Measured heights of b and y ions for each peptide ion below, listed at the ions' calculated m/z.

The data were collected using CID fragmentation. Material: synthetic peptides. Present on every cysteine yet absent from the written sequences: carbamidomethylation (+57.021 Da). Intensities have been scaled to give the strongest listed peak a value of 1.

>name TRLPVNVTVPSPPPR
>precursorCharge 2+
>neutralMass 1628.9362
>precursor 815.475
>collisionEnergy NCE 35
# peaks
m/z 258.156: 0.13 b2
m/z 369.224: 0.08 y3
m/z 371.240: 0.13 b3
m/z 375.219: 0.05 y7^2
m/z 390.740: 0.03 b7^2
m/z 425.743: 0.03 y8^2
m/z 441.264: 0.08 b8^2
m/z 466.277: 0.39 y4
m/z 468.293: 0.11 b4
m/z 475.277: 0.03 y9^2
m/z 539.324: 0.08 b10^2
m/z 553.309: 0.05 y5
m/z 567.361: 0.08 b5
m/z 581.833: 0.05 y11^2
m/z 582.840: 0.03 b11^2
m/z 630.359: 0.08 y12^2
m/z 631.367: 0.05 b12^2
m/z 650.362: 1.00 y6
m/z 679.893: 0.08 b13^2
m/z 681.404: 0.08 b6
m/z 686.901: 0.18 y13^2
m/z 728.420: 0.08 b14^2
m/z 749.430: 0.24 y7
m/z 764.952: 0.11 y14^2
m/z 780.473: 0.16 b7
m/z 850.478: 0.50 y8
m/z 881.520: 0.11 b8
m/z 949.547: 0.18 y9
m/z 980.589: 0.53 b9
m/z 1063.589: 0.26 y10
m/z 1077.641: 0.05 b10
m/z 1162.658: 0.16 y11
m/z 1164.674: 0.63 b11
m/z 1259.711: 0.89 y12
m/z 1261.726: 0.08 b12
m/z 1372.795: 0.55 y13
m/z 1455.832: 0.05 b14
END

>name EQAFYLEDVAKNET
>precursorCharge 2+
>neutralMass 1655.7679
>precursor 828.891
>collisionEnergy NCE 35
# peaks
m/z 258.108: 0.01 b2
m/z 329.146: 0.02 b3
m/z 363.151: 0.05 y3
m/z 476.214: 0.03 b4
m/z 491.246: 0.20 y4
m/z 562.283: 0.18 y5
m/z 639.277: 0.06 b5
m/z 647.819: 0.02 b11^2
m/z 661.352: 0.08 y6
m/z 700.341: 0.02 y12^2
m/z 704.841: 0.11 b12^2
m/z 752.361: 0.10 b6
m/z 764.370: 0.01 y13^2
m/z 769.362: 1.00 b13^2
m/z 776.378: 0.14 y7
m/z 881.404: 0.06 b7
m/z 905.421: 0.15 y8
m/z 996.431: 0.05 b8
m/z 1018.505: 0.18 y9
m/z 1095.499: 0.16 b9
m/z 1166.536: 0.24 b10
m/z 1181.568: 0.20 y10
m/z 1294.631: 0.14 b11
m/z 1328.637: 0.06 y11
m/z 1399.674: 0.07 y12
m/z 1408.674: 0.06 b12
END

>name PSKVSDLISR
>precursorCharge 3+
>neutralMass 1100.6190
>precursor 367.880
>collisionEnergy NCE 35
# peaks
m/z 157.097: 0.04 b3^2
m/z 175.119: 0.09 y1
m/z 185.092: 0.04 b2
m/z 188.121: 0.09 y3^2
m/z 244.663: 0.08 y4^2
m/z 250.147: 0.04 b5^2
m/z 262.151: 0.91 y2
m/z 307.661: 0.46 b6^2
m/z 313.187: 0.05 b3
m/z 375.235: 1.00 y3
m/z 412.255: 0.09 b4
m/z 420.745: 0.08 b8^2
m/z 459.274: 0.09 y8^2
m/z 464.261: 0.01 b9^2
m/z 488.319: 0.46 y4
m/z 499.287: 0.08 b5
m/z 502.790: 0.59 y9^2
m/z 603.346: 0.07 y5
m/z 614.314: 0.10 b6
m/z 690.378: 0.08 y6
m/z 727.398: 0.15 b7
m/z 789.446: 0.09 y7
END

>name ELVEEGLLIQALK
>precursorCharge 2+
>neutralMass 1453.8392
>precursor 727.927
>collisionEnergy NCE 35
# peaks
m/z 243.134: 0.09 b2
m/z 260.197: 0.05 y2
m/z 331.234: 0.18 y3
m/z 342.202: 0.08 b3
m/z 459.293: 0.66 y4
m/z 471.245: 0.07 b4
m/z 557.329: 0.04 y10^2
m/z 572.377: 0.72 y5
m/z 600.288: 0.16 b5
m/z 606.864: 0.21 y11^2
m/z 657.309: 0.06 b6
m/z 663.406: 0.01 y12^2
m/z 685.461: 0.67 y6
m/z 770.393: 0.21 b7
m/z 798.545: 0.19 y7
m/z 855.566: 1.00 y8
m/z 883.477: 0.39 b8
m/z 984.609: 0.51 y9
m/z 996.561: 0.49 b9
m/z 1113.651: 0.59 y10
m/z 1124.620: 0.14 b10
m/z 1195.657: 0.12 b11
m/z 1212.720: 0.20 y11
m/z 1308.741: 0.26 b12
END

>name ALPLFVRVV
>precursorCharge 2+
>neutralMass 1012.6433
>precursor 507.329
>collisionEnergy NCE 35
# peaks
m/z 373.256: 0.02 y3
m/z 395.265: 0.02 b4
m/z 399.255: 0.02 b7^2
m/z 415.268: 1.00 y7^2
m/z 448.789: 0.07 b8^2
m/z 471.810: 0.01 y8^2
m/z 472.324: 0.04 y4
m/z 542.334: 0.03 b5
m/z 619.393: 0.04 y5
m/z 641.402: 0.01 b6
m/z 797.503: 0.03 b7
m/z 829.529: 0.05 y7
m/z 896.572: 0.02 b8
END